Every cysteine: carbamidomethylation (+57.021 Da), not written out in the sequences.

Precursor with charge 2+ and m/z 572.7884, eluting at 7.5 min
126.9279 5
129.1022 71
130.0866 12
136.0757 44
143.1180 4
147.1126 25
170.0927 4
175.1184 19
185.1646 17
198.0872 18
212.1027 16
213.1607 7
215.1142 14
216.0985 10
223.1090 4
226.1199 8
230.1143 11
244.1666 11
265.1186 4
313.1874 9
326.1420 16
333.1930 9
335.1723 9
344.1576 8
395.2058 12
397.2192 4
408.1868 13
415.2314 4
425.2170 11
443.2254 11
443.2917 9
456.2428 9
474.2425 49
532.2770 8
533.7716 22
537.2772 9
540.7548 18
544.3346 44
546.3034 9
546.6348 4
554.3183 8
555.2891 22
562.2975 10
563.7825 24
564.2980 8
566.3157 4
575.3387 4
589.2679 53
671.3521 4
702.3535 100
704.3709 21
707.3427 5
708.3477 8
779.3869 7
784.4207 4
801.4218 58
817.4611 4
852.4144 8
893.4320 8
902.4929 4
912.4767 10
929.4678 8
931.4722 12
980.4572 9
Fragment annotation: 175.12 y1 +R, 474.24 y4 +GNQ, 589.27 y5 +D, 702.35 y6 +I, 801.42 y7 +V, 216.10 b3 +GGT, 344.16 b4 +Q, 443.23 b5 +V, 456.24 y8-H2O^2+, 198.09 b3-H2O, 326.14 b4-H2O, 425.22 b5-H2O, 415.23 a5, 563.78 p-H2O^2+
Peptide candidates: {"GGTQVIDGNQR": "almost certain, 99%"}
Modifications: none | Error: -0.9 ppm | Cleavages seen: 6 of 10 | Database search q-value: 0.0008 | Precursor neutral mass: 1143.562 Da | Order taken from the database: G1-T3, G8-Q10

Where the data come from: Digestion: trypsin. Precursors were fragmented using HCD.